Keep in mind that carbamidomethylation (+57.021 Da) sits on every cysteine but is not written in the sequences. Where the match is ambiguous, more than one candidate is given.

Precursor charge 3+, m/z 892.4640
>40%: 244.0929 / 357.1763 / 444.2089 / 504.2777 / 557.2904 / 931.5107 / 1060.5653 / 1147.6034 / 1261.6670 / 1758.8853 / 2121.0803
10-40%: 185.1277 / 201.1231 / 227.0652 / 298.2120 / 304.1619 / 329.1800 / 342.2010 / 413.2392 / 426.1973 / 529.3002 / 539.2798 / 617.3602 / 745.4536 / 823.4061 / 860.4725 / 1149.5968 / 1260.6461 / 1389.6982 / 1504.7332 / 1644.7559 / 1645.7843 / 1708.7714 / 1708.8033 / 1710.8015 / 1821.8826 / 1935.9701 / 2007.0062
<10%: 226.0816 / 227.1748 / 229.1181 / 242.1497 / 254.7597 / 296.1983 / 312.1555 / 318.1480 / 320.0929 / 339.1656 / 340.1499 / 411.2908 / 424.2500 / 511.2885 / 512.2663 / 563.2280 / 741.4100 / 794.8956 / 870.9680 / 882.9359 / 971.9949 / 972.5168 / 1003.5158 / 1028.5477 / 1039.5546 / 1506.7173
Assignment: SLQDIIAILGM(+15.99)DELSEADKLTVER
Confidence in the match: 99%
Modified residues: oxidation on M11; Matched intensity: 69%; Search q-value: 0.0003; Protein: ATP synthase subunit beta (BJF96_g6246, A0A2J8CRE1); Organism: Verticillium dahliae; Precursor neutral mass: 2674.370 Da; Order taken from the database: S1-L2, G10-M11, E13-L14, T21-V22, E23-R24
Annotated peaks:
  1147.6034 y10
  444.2089 b4
  244.0929 int QD
  557.2904 b5
  931.5107 y8
  357.1763 int LQD
  1060.5653 y9
  504.2777 y4
  1708.8033 y15
  745.4536 y6
  201.1231 b2
  1389.6982 y12
  1821.8826 y16
  1504.7332 y13
  413.2392 int DIIA
  298.2120 int IIA
  617.3602 y5
  426.1973 b4-H2O
  329.1800 b3
  539.2798 b5-H2O
  860.4725 y7
  185.1277 int IA
  342.2010 int DII
  304.1619 y2
  529.3002 a5
  242.1497 int LQ
  229.1181 int DI
  312.1555 b3-NH3
  1003.5158 y18²⁺
  227.1748 int II
  741.4100 b7
  320.0929 int GM(+15.99)D
  318.1480 int LGM(+15.99)

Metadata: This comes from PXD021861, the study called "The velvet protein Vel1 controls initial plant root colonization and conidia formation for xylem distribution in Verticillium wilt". The material is from Verticillium dahliae JR2. The study characterises the four velvet proteins of the plant-pathogenic fungus Verticillium dahliae (Vel1, Vel2, Vel3, Vos1) in development, secondary metabolism and tomato infection. For the proteomics part, GFP-tagged velvet proteins were affinity-purified from vegetative mycelium with GFP-Trap beads and compared with free GFP and wild-type controls to find interaction partners. Digestion of the proteins employed trypsin. Run on Q Exactive HF. Peaks come from MaxQuant's processed lists, in which most multiply charged fragments are given as 1+.